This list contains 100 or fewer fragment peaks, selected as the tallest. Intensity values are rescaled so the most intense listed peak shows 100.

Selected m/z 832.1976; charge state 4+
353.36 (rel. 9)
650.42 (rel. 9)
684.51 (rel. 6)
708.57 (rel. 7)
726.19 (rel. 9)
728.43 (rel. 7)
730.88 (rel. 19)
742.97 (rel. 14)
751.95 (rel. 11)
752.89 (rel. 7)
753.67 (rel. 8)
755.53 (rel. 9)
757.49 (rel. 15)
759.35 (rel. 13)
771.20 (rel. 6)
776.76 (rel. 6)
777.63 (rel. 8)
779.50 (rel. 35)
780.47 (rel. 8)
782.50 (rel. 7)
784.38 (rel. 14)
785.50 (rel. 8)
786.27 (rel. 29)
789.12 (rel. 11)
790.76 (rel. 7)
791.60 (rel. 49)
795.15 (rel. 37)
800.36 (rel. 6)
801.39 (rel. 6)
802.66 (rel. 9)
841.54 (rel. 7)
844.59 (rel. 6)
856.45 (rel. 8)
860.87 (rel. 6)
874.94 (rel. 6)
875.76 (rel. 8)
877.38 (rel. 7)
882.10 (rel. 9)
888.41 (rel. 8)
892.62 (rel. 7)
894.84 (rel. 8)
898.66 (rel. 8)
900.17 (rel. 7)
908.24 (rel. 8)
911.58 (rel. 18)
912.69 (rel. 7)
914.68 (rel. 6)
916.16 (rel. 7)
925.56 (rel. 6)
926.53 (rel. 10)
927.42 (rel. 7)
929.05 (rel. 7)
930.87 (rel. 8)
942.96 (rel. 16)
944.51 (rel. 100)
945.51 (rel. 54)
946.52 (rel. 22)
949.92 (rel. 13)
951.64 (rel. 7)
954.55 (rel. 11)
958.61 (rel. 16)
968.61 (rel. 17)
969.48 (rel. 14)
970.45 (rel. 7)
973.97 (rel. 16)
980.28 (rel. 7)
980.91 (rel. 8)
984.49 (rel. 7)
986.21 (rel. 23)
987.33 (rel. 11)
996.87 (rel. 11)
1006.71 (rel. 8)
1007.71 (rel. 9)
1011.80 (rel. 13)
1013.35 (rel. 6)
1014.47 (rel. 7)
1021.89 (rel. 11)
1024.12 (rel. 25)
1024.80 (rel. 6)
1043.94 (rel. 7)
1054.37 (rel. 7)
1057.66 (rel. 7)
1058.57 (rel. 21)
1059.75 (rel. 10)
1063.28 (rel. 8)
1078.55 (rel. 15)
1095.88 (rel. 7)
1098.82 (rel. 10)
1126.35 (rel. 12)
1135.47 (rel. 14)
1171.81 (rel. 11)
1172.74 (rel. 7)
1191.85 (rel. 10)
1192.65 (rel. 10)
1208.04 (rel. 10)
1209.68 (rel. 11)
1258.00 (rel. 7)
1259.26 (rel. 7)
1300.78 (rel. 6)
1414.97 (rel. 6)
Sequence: [Acetyl]-SKLEALQVFLLEKLNEKNEIPNTSHLEF
ID confidence: firm
Chemical formula: C151H241N37O47
Matched intensity: 35%
Protein: Phenylalanine--tRNA ligase alpha subunit (frs2, O42870)
Position in protein: 2-29
Organism: Schizosaccharomyces pombe
Measured neutral mass: 3324.761 Da
Annotated peaks:
* 684.51 = b6
* 779.50 = y13^2
* 795.15 = b20^3
* 911.58 = b8
* 912.69 = b8 13C
* 926.53 = y8-H2O
* 944.51 = y8
* 945.51 = y8 13C
* 949.92 = b16^2
* 986.21 = y25^3
* 1021.89 = y17^2
* 1057.66 = y9
* 1058.57 = b9
* 1059.75 = b9 13C
* 1078.55 = y18^2
* 1135.47 = b19^2
* 1171.81 = b10
* 1172.74 = b10 13C
* 1191.85 = b20^2
* 1208.04 = y20^2
* 1258.00 = y21^2
* 1300.78 = y11

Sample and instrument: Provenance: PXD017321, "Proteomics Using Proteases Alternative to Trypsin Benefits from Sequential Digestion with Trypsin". The sample is from Schizosaccharomyces pombe OY26. The measurements used LTQ Orbitrap Elite as the mass spectrometer and CID for fragmentation. Fragment tolerance: 0.5 m/z.